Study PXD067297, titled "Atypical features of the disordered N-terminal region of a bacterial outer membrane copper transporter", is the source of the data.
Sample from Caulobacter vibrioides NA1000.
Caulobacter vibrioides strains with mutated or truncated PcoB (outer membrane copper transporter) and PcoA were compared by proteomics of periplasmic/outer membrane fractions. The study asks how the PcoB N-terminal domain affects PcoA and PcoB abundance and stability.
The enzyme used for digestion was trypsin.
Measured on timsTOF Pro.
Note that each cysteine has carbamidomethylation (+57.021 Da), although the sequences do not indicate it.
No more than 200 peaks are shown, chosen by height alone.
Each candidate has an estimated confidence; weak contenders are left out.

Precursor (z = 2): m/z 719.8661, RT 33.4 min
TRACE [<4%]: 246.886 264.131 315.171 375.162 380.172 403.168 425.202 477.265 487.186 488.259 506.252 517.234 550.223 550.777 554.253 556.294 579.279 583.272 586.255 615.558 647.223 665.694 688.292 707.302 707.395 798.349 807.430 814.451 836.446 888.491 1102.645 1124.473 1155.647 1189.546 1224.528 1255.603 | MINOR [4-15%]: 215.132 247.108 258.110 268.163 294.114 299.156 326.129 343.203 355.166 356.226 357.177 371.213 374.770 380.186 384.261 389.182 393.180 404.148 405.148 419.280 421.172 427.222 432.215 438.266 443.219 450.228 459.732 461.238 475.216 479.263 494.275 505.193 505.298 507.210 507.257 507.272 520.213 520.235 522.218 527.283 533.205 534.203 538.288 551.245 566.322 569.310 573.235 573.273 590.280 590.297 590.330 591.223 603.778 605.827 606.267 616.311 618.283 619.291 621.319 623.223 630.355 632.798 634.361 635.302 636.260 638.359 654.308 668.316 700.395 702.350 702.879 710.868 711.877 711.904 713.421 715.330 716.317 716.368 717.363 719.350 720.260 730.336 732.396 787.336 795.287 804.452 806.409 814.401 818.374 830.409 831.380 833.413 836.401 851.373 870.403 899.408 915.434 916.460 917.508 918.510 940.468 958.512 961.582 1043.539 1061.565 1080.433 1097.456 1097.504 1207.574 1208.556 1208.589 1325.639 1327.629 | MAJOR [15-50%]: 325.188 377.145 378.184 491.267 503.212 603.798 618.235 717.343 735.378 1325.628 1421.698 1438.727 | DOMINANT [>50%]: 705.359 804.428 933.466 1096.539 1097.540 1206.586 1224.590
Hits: {"LTQYEVDVICAK": 0.99}
Molecular formula: C63H103N15O21S
Calculated monoisotopic mass: 1437.7174 Da
Share of listed intensity explained: 51%
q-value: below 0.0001
Protein match: Pentapeptide repeat protein (CCNA_02343, A0A0H3C8U2)
Position in protein: 14-25
Taxon: Caulobacter vibrioides
Order not fixed by the main ion series: C10-K12
Assigned peaks:
* 378.184 = y3
* 491.267 = y4
* 590.330 = y5
* 705.359 = y6
* 804.428 = y7
* 933.466 = y8
* 1096.539 = y9
* 1224.590 = y10
* 1325.628 = y11
* 343.203 = b3
* 506.252 = b4
* 635.302 = b5
* 1061.565 = b9
* 916.460 = y8-NH3
* 1206.586 = y10-H2O
* 1207.574 = y10-NH3
* 603.798 = y10-H2O²⁺
* 654.308 = y11-H2O²⁺
* 325.188 = b3-H2O
* 488.259 = b4-H2O
* 618.283 = b5-NH3
* 716.368 = b6-H2O
* 717.343 = b6-NH3
* 831.380 = b7-H2O
* 1043.539 = b9-H2O
* 710.868 = precursor-H2O²⁺
* 1438.727 = precursor
* 421.172 = internal QYE
* 507.210 = internal YEVD
* 522.218 = internal TQYE
* 1097.540 = y9+i